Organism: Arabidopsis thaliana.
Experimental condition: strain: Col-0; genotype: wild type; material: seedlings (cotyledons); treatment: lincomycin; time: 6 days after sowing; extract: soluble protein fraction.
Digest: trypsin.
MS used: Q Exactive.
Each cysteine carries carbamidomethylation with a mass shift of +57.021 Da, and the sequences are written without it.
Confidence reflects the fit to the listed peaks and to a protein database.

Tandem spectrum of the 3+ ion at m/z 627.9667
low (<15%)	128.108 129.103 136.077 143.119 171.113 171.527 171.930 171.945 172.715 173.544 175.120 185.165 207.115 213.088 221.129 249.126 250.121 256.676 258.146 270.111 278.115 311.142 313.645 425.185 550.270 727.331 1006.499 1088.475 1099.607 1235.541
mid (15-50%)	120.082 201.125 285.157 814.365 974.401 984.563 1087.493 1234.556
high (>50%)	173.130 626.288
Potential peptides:
1. TVGINYFICSTPGHCR | firm
PTMs: only the fixed ones | Precursor error: +6.4 ppm | Intensity explained: 76% | Cleavages seen: 9 of 15 | From protein: Uclacyanin-2 (At2g44790, O80517) | Position in protein: 98-113 | Organism: Arabidopsis thaliana | Order not shown by the fragments: T1-V2, I4-Y6, P12-C15
Fragment ions: 175.120 y1, 626.288 y5, 313.645 y5 2+, 727.331 y6, 814.365 y7, 974.401 y8, 1087.493 y9, 1234.556 y10, 201.125 b2, 258.146 b3, 173.130 a2, 143.119 int. GI-CO, 171.113 int. GI, 250.121 int. NY-CO, 278.115 int. NY, 285.157 int. GIN, 311.142 int. YF, 425.185 int. NYF, 120.082 immonium F, 136.077 immonium Y